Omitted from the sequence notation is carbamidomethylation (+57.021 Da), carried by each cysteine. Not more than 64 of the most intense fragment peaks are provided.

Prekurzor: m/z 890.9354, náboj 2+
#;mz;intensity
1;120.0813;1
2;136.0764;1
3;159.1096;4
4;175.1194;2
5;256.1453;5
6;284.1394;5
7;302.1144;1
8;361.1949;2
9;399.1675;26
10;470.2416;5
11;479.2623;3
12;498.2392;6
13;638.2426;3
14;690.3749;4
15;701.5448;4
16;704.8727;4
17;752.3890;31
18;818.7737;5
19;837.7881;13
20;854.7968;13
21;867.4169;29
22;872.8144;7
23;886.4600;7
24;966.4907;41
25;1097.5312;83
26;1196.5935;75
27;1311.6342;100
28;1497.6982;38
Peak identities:
  120.0813 Imm-F
  175.1194 y1
  256.1453 internal-PW-CO
  284.1394 internal-PW
  302.1144 internal-WD
  361.1949 y2
  399.1675 internal-PWD
  470.2416 b4
  752.3890 y5
  867.4169 y6
  966.4907 y7
  1097.5312 y8
  1196.5935 y9
  1311.6342 y10
  1497.6982 y11
Plausible peptides:
#1 SVPWDVMVDMFLWR: 99%
Modified residues: none; Molecular formula: C84H121N19O20S2; Monoisotopic mass: 1779.8477 Da; Precursor mass error: +4.8 ppm; Matched intensity: 86%; Bonds covered: 9 of 13; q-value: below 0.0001; Source protein: Small ribosomal subunit protein uS2 (Q8MPF7); Location: 194-207; Protein's organism: Toxoplasma gondii; Measured neutral mass: 1779.856 Da; Order taken from the database: S1-P3, M10-L12

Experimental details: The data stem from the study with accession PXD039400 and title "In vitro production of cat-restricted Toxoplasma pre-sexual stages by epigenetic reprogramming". The study's record names Homo sapiens and Toxoplasma gondii RH. Experimental condition: strain: RH AP2XII-1 mAID / AP2XI-2 mAID; material: infected human foreskin fibroblast cells; genotype: AP2XII-1 and AP2XI-2 conditional double knockdown (auxin-inducible degron); treatment: indole-3-acetic acid (AP2 depletion); time: 48 h; medium: DMEM with 10% fetal bovine serum. enzyme=trypsin. The peptides were measured on Q Exactive HF.